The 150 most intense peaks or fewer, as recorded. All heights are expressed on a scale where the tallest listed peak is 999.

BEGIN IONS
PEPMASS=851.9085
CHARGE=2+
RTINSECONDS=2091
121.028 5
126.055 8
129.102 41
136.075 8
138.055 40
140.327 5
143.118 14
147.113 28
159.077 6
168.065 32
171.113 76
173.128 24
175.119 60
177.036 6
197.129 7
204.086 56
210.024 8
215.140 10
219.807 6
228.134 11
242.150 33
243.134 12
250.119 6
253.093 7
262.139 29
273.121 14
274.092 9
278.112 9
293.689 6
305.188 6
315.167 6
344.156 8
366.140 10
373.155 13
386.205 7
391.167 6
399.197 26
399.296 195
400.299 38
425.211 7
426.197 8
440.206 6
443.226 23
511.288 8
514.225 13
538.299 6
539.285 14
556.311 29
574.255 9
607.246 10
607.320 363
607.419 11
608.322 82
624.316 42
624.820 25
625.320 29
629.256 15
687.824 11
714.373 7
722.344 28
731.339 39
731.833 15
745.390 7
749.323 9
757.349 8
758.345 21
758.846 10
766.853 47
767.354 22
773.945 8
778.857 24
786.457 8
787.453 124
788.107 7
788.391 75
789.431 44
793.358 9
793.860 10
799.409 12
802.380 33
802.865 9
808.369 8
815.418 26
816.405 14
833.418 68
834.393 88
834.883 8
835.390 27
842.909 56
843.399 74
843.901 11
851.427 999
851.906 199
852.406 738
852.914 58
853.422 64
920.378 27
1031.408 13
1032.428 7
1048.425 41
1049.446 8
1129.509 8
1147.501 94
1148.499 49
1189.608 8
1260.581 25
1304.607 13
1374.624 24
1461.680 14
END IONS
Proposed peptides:
1. VAASNIVQM[Dioxidation]KDDHDK, 0.90
PTMs: dioxidation on M9; Molecular formula: C69H115N21O27S; Monoisotopic mass: 1701.7992 Da; Mass error: +1.9 ppm; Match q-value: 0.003; Organism: Homo sapiens
Peak assignments:
129.102 y1-H2O
143.118 a2
147.113 y1
171.113 b2
242.150 b3
262.139 y2
273.121 int. ASN
315.167 int. SNI
344.156 int. AASN
386.205 int. ASNI
391.167 int. VQM[Dioxidation]
399.197 y3
425.211 b5-H2O
426.197 b5-NH3
443.226 b5
514.225 y4
538.299 b6-H2O
539.285 b6-NH3
556.311 b6
574.255 y9²⁺
629.256 y5
687.824 y11²⁺
722.344 y12-H2O²⁺
731.339 y12²⁺
757.349 y6
758.345 y13-NH3²⁺
758.846 y13-NH3²⁺ isotope
766.853 y13²⁺
767.354 y13²⁺ isotope
778.857 b14²⁺
793.358 y14-H2O²⁺
793.860 y14-H2O²⁺ isotope
802.380 y14²⁺
842.909 p-H2O²⁺
843.399 p-NH3²⁺
843.901 p-NH3²⁺ isotope
851.906 p²⁺
920.378 y7
1031.408 y8-NH3
1048.425 y8
1129.509 y9-H2O
1147.501 y9
1148.499 y9 isotope
1189.608 b11
1260.581 y10
1304.607 b12
1374.624 y11
1461.680 y12

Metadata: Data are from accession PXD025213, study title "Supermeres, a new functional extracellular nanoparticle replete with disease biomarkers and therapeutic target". Origin (species): Homo sapiens. Digest: trypsin. Mass spectrometer Q Exactive Plus, fragmentation HCD.